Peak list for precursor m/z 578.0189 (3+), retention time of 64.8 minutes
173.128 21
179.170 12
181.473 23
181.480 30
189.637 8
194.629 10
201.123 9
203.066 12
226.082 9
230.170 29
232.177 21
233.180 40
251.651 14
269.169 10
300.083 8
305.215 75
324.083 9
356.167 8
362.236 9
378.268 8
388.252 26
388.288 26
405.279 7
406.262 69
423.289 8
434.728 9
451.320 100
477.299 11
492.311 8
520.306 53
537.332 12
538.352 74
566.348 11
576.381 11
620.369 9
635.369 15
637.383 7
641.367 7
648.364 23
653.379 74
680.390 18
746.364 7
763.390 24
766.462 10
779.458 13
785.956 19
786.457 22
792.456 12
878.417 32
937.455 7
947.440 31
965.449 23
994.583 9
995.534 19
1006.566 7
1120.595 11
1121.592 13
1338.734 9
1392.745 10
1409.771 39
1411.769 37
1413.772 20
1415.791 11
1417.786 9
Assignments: {"451.320": "y1 +K[+304.2071]", "566.348": "y2 +D", "680.390": "y3 +N", "779.458": "y4 +V", "995.534": "y6 +SE", "477.299": "b3(2+) +[+304.2071]-K[+304.2071]SE", "641.367": "b6(2+) +VND", "305.215": "whole tag"}
Best candidate: [+304.2071]-K[+304.2071]SEVNDK[+304.2071]
Probability correct: 0.90
Chemical formula: C57[13C]21H133N13[15N]6O23
Monoisotopic mass: 1731.0348 Da
Precursor error: +0.0 ppm
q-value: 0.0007
Observed mass: 1731.035 Da
Residues the ladder does not order: S2-E3
Further peaks fit a co-eluting peptide: [+304.2071]-TNQDDSLDSK[+304.2071] (3+, m/z 577.64): b2 520.306, y2 538.352, b3 648.364, y3 653.379, b4 763.390, y4 766.462, b5 878.417, b6 965.449

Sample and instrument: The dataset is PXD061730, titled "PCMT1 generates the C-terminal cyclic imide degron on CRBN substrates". Organisms in this study: Homo sapiens and Mus musculus. Sample conditions: run type: fraction series; material: hippocampus; tmt channels: wild type and Crbn knockout mice (4 each); fraction: 7. The sample was digested using trypsin. For these measurements the instrument was Orbitrap Eclipse and fragmentation was done by HCD.